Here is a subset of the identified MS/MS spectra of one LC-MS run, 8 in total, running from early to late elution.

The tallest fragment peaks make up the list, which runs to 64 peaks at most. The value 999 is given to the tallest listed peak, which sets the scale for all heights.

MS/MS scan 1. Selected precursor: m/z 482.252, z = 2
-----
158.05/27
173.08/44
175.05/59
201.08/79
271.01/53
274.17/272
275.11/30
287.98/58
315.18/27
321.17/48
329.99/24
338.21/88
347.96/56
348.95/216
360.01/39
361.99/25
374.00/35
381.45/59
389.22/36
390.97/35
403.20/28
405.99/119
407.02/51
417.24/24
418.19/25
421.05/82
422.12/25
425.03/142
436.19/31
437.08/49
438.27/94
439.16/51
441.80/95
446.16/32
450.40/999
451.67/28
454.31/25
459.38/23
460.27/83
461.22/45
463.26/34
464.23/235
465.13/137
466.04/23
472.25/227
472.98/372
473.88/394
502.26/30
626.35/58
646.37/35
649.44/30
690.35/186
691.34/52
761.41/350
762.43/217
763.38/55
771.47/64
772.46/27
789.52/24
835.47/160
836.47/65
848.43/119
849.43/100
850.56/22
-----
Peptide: KGEM(ox)VEVR
Probability correct: 0.99
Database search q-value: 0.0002
Precursor neutral mass: 962.489 Da
Annotation: {"175.05": "y1", "274.17": "y2", "315.18": "b3", "403.20": "y3", "472.98": "parent-H2O 2+", "502.26": "y4", "649.44": "y5", "690.35": "b6", "691.34": "b6 isotope", "761.41": "y6-NH3 or a7", "771.47": "b7-H2O", "789.52": "b7", "835.47": "y7", "836.47": "y7 isotope"}

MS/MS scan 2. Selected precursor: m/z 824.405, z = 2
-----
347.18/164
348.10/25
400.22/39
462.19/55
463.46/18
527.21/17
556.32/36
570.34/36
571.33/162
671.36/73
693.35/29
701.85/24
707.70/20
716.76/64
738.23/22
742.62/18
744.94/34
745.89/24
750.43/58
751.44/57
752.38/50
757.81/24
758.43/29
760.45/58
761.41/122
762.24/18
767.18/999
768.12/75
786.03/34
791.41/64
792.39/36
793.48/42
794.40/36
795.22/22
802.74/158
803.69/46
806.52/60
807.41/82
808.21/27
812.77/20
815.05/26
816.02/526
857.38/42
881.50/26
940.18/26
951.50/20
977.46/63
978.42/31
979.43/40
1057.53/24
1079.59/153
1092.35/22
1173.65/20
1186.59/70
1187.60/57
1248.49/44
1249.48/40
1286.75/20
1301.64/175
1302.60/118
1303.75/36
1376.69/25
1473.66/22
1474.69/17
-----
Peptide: DTQLGRGESIEDTAR
Probability correct: 0.99
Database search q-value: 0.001
Taxon: Acidithiobacillus caldus
Precursor neutral mass: 1646.795 Da
Annotation: {"347.18": "y3", "462.19": "y4", "671.36": "b6", "767.18": "y14 2+", "791.41": "y7", "792.39": "y7 isotope", "857.38": "b8", "977.46": "y9", "978.42": "y9 isotope", "1057.53": "b10", "1173.65": "y11-NH3", "1186.59": "b11", "1187.60": "b11 isotope", "1301.64": "b12", "1302.60": "b12 isotope", "1473.66": "b14", "1474.69": "b14 isotope"}

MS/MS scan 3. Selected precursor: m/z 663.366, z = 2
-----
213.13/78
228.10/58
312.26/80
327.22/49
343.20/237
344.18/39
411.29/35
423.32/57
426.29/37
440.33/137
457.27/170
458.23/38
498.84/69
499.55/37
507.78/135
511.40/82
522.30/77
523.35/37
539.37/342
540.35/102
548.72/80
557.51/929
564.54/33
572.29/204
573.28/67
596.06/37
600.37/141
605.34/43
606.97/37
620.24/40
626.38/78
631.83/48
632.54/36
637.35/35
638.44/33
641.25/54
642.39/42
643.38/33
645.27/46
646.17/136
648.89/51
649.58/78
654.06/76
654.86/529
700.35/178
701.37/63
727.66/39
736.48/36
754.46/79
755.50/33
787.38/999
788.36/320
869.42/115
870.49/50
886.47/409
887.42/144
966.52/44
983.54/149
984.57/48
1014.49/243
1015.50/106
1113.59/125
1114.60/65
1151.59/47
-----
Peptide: LVVQVSQDNPAR
Probability correct: 0.99
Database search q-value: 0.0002
Taxon: Acidithiobacillus caldus
Precursor neutral mass: 1324.717 Da
Annotation: {"213.13": "b2", "228.10": "y2-H2O", "312.26": "b3", "343.20": "y3", "423.32": "b4-NH3", "440.33": "b4", "457.27": "y4", "458.23": "y4 isotope", "507.78": "y9 2+", "511.40": "a5", "522.30": "b5-NH3", "523.35": "b5-NH3 isotope", "539.37": "b5", "540.35": "b5 isotope", "557.51": "y10 2+", "572.29": "y5", "573.28": "y5 isotope", "606.97": "y11 2+", "626.38": "b6", "700.35": "y6", "701.37": "y6 isotope", "736.48": "b7-H2O", "754.46": "b7", "755.50": "b7 isotope", "787.38": "y7", "788.36": "y7 isotope", "869.42": "b8 or y8-NH3", "886.47": "y8", "887.42": "y8 isotope", "966.52": "b9-NH3", "983.54": "b9", "984.57": "b9 isotope", "1014.49": "y9", "1015.50": "y9 isotope", "1113.59": "y10", "1114.60": "y10 isotope", "1151.59": "b11"}

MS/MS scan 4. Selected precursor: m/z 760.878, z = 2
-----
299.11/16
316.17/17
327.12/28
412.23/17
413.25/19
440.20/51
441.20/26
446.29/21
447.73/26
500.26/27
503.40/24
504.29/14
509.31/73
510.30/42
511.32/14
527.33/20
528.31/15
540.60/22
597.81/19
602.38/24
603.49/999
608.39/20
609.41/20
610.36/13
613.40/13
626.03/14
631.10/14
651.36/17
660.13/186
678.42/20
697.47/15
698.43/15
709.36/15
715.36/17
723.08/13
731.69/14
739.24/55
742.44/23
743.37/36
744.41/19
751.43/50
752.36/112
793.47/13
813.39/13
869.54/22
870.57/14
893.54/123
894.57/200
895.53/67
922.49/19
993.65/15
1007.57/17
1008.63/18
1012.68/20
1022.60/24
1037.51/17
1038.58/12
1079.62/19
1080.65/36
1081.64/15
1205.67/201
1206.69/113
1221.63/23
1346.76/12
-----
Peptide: AMIPADEDGGYIIR
Probability correct: 0.99
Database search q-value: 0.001
Taxon: Acidithiobacillus caldus
Precursor neutral mass: 1519.741 Da
Annotation: {"603.49": "y11 2+ or y5-H2O", "660.13": "y12 2+", "1205.67": "y11", "1206.69": "y11 isotope"}

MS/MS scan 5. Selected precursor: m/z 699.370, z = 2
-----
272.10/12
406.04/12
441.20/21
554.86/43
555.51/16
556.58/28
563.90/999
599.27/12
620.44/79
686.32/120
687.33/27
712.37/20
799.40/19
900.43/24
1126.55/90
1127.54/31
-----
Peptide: SAIPETIPDLEGR
Probability correct: 0.90
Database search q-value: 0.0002
Taxon: Acidithiobacillus caldus
Precursor neutral mass: 1396.725 Da
Annotation: {"272.10": "b3", "554.86": "y10-H2O 2+", "563.90": "y10 2+", "599.27": "b6", "620.44": "y11 2+", "686.32": "y6", "687.33": "y6 isotope", "712.37": "b7", "799.40": "y7", "900.43": "y8", "1126.55": "y10", "1127.54": "y10 isotope"}

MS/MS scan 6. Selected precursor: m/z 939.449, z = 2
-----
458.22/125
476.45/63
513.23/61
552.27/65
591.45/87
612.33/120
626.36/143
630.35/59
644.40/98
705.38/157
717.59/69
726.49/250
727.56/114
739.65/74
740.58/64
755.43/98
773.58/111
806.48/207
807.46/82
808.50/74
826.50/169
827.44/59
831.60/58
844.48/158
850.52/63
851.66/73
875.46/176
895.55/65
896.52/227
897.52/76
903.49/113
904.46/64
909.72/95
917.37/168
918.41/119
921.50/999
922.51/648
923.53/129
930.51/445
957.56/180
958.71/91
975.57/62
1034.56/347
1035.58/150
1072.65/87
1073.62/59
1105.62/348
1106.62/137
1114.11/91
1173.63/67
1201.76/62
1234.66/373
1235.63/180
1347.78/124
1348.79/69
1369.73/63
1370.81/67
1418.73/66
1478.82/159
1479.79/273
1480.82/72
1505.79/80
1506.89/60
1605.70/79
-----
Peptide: GTDVSAIEAIDTNDGMLR
Probability correct: 0.99
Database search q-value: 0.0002
Taxon: Acidithiobacillus caldus
Precursor neutral mass: 1876.883 Da
Annotation: {"476.45": "y4", "513.23": "b6-H2O", "591.45": "y5", "626.36": "b7-H2O", "644.40": "b7", "705.38": "y6", "755.43": "b8-H2O", "773.58": "b8", "806.48": "y7", "807.46": "y7 isotope", "826.50": "b9-H2O", "827.44": "b9-H2O isotope", "844.48": "b9", "851.66": "y16-H2O 2+", "903.49": "y8-H2O", "921.50": "y8", "922.51": "y8 isotope", "930.51": "parent-H2O 2+", "957.56": "b10", "958.71": "b10 isotope", "1034.56": "y9", "1035.58": "y9 isotope", "1072.65": "b11", "1073.62": "b11 isotope", "1105.62": "y10", "1106.62": "y10 isotope", "1173.63": "b12", "1234.66": "y11", "1235.63": "y11 isotope", "1347.78": "y12", "1348.79": "y12 isotope", "1418.73": "y13", "1505.79": "y14", "1506.89": "y14 isotope"}

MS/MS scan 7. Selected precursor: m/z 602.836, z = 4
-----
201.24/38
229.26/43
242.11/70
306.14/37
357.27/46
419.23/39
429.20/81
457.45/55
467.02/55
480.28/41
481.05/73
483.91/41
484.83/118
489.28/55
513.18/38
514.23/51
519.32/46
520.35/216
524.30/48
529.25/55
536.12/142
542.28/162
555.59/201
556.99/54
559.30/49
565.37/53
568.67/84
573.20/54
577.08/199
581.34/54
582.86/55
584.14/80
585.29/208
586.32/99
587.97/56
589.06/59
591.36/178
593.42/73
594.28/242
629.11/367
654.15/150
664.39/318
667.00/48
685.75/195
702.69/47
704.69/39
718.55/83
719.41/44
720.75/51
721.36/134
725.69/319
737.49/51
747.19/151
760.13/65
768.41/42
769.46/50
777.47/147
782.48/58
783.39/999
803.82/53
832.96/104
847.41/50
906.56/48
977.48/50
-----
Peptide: KDVNPDEAVAIGAAVQGAVLSGAKK
Probability correct: 0.90
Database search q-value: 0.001
Taxon: Acidithiobacillus caldus
Precursor neutral mass: 2407.315 Da
Annotation: {"429.20": "a4", "484.83": "b9 2+", "520.35": "b10 2+", "577.08": "b11 2+", "585.29": "y6-H2O", "586.32": "y6-H2O isotope", "591.36": "y13-H2O 2+", "629.11": "y14 2+", "685.75": "y15 2+", "721.36": "y16 2+", "725.69": "b15 2+"}

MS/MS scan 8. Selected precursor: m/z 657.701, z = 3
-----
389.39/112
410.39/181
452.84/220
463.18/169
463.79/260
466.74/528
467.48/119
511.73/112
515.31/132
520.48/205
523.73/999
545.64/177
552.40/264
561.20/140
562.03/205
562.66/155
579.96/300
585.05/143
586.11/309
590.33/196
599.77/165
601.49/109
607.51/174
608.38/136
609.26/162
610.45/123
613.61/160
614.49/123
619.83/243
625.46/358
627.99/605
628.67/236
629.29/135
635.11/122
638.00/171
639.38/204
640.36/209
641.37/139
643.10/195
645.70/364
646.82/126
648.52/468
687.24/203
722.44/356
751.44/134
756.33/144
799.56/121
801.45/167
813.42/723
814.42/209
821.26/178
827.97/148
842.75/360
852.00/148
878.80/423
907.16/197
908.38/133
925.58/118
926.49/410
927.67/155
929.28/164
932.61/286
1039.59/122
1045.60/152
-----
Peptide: SRHIIDPILIGDSEHIR
Probability correct: 0.99
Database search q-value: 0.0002
Taxon: Acidithiobacillus caldus
Precursor neutral mass: 1970.081 Da
Annotation: {"410.39": "b7 2+", "463.79": "y8 2+", "466.74": "b8 2+", "520.48": "y9 2+", "523.73": "b9 2+", "579.96": "b10 2+", "590.33": "b5-NH3", "607.51": "b5", "625.46": "y11 2+", "722.44": "b6", "756.33": "y6", "801.45": "b7-H2O", "813.42": "y7", "814.42": "y7 isotope", "842.75": "b15 2+", "926.49": "y8", "927.67": "y8 isotope", "932.61": "b8", "1039.59": "y9", "1045.60": "b9"}

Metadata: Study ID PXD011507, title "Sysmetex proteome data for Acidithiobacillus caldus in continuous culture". Sample organism: Acidithiobacillus caldus. The protein sample was treated with trypsin for digestion. Precursors were fragmented using CID; instrument: LTQ Orbitrap Elite. Low-resolution MS/MS; allow 0.5 m/z on fragment masses.